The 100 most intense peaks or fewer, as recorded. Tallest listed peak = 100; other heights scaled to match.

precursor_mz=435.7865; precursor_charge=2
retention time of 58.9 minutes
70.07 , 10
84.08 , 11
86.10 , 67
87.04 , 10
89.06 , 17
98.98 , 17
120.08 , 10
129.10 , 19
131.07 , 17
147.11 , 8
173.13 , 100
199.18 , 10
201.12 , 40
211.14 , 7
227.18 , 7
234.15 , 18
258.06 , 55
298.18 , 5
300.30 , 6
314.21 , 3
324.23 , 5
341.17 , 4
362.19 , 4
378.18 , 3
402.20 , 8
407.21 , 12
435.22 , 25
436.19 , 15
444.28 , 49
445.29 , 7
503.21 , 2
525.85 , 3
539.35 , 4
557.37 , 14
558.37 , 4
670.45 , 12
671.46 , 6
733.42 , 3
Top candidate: SLILPLSK
P(correct): 0.98
Theoretical neutral mass: 869.5586 Da
Intensity explained: 65%
Backbone bonds with an ion: 5 of 7
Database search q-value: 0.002
From protein: Uncharacterized protein (PF3D7_0420600, A0A146LZZ4)
Residues: 507-514
Taxon: Plasmodium falciparum
Peak annotations: 70.07: P immonium | 84.08: K-NH3 immonium | 86.10: L/I immonium | 129.10: y(1)-H2O | 147.11: y(1) | 173.13: a(2) | 199.18: internal LI-CO | 201.12: b(2) | 211.14: internal LP | 227.18: internal LI | 234.15: y(2) | 298.18: internal PLS | 314.21: b(3) | 324.23: internal ILP | 444.28: y(4) | 445.29: y(4) M+1 | 539.35: y(5)-H2O | 557.37: y(5) | 558.37: y(5) M+1 | 670.45: y(6)

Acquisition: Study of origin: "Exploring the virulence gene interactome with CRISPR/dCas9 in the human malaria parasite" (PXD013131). The sample material stems from Plasmodium falciparum 3D7. The sample: strain: 3D7. Protease: trypsin. Which instrument and fragmentation? Q Exactive HF-X and HCD.